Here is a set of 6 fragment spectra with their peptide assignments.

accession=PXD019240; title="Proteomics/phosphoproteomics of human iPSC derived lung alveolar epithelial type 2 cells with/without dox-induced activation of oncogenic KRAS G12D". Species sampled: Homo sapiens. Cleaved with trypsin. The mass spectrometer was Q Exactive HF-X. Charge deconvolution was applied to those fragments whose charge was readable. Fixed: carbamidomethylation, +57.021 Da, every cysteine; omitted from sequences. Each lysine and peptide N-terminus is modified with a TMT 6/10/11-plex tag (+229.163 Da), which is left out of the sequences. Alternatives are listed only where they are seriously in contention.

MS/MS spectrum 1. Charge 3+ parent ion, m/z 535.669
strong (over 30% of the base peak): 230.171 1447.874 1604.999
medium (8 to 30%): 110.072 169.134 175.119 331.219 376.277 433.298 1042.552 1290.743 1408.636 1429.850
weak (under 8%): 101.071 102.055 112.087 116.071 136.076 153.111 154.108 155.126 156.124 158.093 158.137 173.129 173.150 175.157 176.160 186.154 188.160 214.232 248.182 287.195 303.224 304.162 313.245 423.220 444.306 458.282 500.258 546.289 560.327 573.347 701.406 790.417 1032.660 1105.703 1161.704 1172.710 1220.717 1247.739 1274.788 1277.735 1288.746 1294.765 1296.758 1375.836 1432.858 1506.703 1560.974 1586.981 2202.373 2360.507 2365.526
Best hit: TLEQNKGK
Conf.: 90%
Runners-up: n/a
Assignments:
Q immonium	101.07
E immonium	102.06
intact tag	230.17
a1	303.22
b1	331.22
y1	376.28
y2	433.30
b2	444.31
b3	573.35
b4	701.41
y5	1032.66
y6	1161.70
b6	1172.71
y7	1274.79
prec	1605.00

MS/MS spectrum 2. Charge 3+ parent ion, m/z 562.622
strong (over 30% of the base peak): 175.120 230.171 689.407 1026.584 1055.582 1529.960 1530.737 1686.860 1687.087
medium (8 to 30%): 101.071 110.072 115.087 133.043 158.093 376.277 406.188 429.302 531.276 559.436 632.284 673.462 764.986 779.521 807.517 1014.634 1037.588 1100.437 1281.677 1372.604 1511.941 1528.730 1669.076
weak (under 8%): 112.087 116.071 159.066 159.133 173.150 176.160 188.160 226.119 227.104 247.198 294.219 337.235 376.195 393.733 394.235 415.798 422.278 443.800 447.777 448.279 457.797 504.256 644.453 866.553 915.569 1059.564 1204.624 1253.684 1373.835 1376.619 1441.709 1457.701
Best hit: KGYSCPECAR
Conf.: 90%
Runners-up: n/a
Assignments:
R-NH3 immonium	112.09
C(cam) immonium	133.04
y1-NH3	158.09
y1	175.12
intact tag	230.17
b1(2+)	294.22
y3	406.19
b4(2+)	447.78
a1	559.44
y5	632.28
b2	644.45
a3	779.52
b3	807.52

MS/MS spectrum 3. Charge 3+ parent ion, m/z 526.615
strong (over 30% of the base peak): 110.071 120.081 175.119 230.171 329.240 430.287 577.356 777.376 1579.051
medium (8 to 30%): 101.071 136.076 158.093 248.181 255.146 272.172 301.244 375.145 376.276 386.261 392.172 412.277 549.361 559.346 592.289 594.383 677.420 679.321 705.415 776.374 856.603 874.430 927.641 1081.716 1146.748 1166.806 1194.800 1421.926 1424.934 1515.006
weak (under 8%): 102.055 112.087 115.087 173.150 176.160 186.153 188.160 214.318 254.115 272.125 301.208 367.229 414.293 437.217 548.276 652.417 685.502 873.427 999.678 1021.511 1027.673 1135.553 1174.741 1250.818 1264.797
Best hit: VTFQPPSSIGCR
Conf.: 99%
Runners-up: n/a
Assignments:
Q immonium	101.07
R-NH3 immonium	112.09
F immonium	120.08
y1-NH3	158.09
y1	175.12
intact tag	230.17
int PSS-H2O	254.12
int PSS	272.13
a1	301.24
b1	329.24
y3-NH3	375.15
y3	392.17
b2-H2O	412.28
b2	430.29
y8(2+)	437.22
a3	549.36
b3-H2O	559.35
b3	577.36
y5	592.29
a4	677.42
y6	679.32
b4	705.42
y7	776.37
y8	873.43

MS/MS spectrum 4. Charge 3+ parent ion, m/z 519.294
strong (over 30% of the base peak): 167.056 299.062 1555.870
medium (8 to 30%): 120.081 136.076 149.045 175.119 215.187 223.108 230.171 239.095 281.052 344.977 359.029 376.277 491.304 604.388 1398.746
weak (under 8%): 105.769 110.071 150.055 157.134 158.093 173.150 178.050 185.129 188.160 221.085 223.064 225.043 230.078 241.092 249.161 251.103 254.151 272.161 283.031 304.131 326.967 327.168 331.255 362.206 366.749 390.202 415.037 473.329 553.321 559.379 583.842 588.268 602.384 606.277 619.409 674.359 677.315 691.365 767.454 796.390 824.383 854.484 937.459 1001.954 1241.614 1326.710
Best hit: CESAFLSKR
Conf.: 90%
Runners-up: n/a
Assignments:
F immonium	120.08
y1-NH3	158.09
y1	175.12
intact tag	230.17
a1	362.21
y4(2+)	366.75
b1	390.20
y8(2+)	583.84
b3-H2O	588.27
y3-NH3	602.38
b3	606.28
y3	619.41
b4	677.32
a5	796.39
b5	824.38
prec	1555.87

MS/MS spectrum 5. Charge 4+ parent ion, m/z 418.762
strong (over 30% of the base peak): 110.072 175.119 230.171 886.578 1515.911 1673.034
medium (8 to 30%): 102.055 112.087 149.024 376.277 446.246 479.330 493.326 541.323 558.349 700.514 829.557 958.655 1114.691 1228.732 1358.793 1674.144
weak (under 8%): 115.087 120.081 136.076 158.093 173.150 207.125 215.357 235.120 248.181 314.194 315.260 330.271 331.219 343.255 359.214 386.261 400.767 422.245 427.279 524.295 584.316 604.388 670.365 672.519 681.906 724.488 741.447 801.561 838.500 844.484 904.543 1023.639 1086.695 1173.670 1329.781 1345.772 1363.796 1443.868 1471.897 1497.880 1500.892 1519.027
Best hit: IKEGVENLRR
Conf.: 99%
Runners-up: n/a
Assignments:
E immonium	102.06
R-NH3 immonium	112.09
y1-NH3	158.09
y1	175.12
intact tag	230.17
y2-NH3	314.19
a1	315.26
y2	331.22
b1	343.26
y7(2+)	422.25
y3-NH3	427.28
b5(2+)	493.33
y4-NH3	541.32
y4	558.35
y5-NH3	670.37
a2	672.52
b2	700.51
a3	801.56
b3	829.56
b4	886.58
a6	1086.70
b6	1114.69
b7	1228.73
y9	1329.78

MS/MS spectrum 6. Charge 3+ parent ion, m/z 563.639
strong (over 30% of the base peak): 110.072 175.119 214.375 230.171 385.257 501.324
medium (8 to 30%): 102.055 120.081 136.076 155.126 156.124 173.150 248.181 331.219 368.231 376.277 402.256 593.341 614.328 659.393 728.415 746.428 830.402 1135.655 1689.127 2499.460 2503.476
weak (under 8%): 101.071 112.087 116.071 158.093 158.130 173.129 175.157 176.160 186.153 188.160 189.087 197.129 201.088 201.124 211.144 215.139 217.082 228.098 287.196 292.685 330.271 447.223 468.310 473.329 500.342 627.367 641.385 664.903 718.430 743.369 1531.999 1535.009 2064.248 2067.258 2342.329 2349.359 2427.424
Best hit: TAVTGSLSENDPLR
Conf.: 99%
Runners-up: n/a
Assignments:
E immonium	102.06
R-NH3 immonium	112.09
y1-NH3	158.09
y1	175.12
intact tag	230.17
b1	331.22
y3-NH3	368.23
y3	385.26
b2	402.26
a3	473.33
b3	501.32
y5	614.33
b5-H2O	641.39
b5	659.39
a6	718.43
b6-H2O	728.42
y6	743.37
b6	746.43
y7	830.40